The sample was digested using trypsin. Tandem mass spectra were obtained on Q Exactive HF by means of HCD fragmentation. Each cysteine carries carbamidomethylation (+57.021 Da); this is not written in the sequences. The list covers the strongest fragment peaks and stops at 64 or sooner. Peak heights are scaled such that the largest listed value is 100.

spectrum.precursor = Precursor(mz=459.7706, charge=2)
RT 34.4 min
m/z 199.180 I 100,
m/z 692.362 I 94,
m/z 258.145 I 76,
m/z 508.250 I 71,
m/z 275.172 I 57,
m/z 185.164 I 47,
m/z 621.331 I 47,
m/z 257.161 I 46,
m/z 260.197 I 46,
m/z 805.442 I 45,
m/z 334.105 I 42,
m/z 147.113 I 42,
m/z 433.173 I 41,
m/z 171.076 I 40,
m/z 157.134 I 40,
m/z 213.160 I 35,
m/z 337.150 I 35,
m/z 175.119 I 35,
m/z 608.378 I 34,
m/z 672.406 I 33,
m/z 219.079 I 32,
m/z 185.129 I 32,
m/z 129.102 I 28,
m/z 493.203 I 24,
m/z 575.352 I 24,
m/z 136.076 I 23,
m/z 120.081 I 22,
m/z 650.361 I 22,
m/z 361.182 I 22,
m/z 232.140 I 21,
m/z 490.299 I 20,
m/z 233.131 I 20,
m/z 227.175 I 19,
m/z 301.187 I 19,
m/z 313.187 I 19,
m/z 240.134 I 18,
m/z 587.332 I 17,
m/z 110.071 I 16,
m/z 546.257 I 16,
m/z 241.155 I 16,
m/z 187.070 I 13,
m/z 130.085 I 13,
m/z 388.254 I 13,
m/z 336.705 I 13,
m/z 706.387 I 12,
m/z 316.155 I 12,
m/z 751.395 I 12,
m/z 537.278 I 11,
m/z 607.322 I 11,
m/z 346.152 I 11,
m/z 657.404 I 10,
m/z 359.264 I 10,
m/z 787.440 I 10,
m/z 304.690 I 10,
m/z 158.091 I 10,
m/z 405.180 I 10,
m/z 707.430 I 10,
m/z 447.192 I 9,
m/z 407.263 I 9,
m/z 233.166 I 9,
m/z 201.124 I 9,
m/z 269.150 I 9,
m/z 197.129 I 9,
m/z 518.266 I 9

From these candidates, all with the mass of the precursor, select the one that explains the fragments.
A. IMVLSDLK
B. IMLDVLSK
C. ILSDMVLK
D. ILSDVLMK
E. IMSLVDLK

C fits best.

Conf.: secure, 99%
Peak labels: y1 at 147.113; y2 at 260.197; y3 at 359.264; y4 at 490.299; y6 at 692.362; y7 at 805.442; b2 at 227.175; y1-H2O at 129.102; y1-NH3 at 130.085; y7-H2O at 787.440; a2 at 199.180; internal SDM at 334.105; internal SDMV at 433.173; internal LSDM at 447.192